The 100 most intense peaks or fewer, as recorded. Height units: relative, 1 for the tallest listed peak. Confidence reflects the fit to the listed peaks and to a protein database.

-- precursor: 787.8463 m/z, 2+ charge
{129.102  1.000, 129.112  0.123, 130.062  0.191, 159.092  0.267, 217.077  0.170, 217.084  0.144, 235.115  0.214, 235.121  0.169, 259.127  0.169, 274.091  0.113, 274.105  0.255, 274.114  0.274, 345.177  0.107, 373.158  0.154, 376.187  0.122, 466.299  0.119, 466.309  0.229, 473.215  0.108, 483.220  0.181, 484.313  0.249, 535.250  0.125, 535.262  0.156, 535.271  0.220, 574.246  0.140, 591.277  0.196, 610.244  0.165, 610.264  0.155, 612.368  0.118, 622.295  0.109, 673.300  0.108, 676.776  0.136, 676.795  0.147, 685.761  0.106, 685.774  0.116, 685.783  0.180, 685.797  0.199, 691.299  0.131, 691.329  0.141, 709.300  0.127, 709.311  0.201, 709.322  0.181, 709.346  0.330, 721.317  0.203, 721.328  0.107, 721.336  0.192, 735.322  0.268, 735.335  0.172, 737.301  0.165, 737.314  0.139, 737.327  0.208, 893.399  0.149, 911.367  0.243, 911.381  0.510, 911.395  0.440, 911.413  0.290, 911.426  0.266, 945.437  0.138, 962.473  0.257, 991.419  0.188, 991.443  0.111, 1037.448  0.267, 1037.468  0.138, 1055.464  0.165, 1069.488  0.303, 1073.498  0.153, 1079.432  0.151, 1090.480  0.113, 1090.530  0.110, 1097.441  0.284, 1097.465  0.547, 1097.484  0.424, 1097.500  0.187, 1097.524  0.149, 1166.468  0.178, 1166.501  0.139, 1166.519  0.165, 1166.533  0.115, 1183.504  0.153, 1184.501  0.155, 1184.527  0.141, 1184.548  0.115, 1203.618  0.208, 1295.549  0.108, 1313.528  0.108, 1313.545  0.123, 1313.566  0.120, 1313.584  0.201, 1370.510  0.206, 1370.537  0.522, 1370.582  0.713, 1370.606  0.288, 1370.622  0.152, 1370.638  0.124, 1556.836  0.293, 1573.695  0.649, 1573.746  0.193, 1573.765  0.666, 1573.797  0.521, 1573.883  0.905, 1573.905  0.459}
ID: SSPHSNVSDWSEGVS
Confidence: high
Modified residues: none; Elemental formula: C65H95N19O27; Explained intensity: 18%; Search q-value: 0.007; Stretches of unproven order: S1-H4, S5-N6, S8-D9
What each peak is: 159.09 -> immonium W, 610.26 -> b6, 676.78 -> b13-H2O^2, 685.78 -> b13^2, 691.33 -> b7-H2O, 709.32 -> b7, 735.32 -> b14^2, 893.40 -> b9-H2O, 911.38 -> b9, 1069.49 -> a10, 1097.47 -> b10, 1166.50 -> y11, 1184.50 -> b11, 1295.55 -> b12-H2O, 1313.55 -> b12, 1370.58 -> b13

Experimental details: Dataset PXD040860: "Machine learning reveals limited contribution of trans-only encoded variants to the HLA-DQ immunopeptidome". The sample originates from Homo sapiens. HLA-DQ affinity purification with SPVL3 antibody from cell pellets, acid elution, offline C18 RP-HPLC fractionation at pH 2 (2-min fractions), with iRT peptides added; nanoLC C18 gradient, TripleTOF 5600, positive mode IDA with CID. The sample: run type: fraction series; strain: IHW09063; material: HLA-homozygous B lymphoblastoid cells; medium: RPMI with 15% fetal bovine serum and sodium pyruvate; extract: HLA-DQ-bound peptides (SPVL3 antibody affinity eluate); fraction: RP-HPLC fraction 18. No protease step here; the peptides were measured undigested. Which instrument? TripleTOF 5600.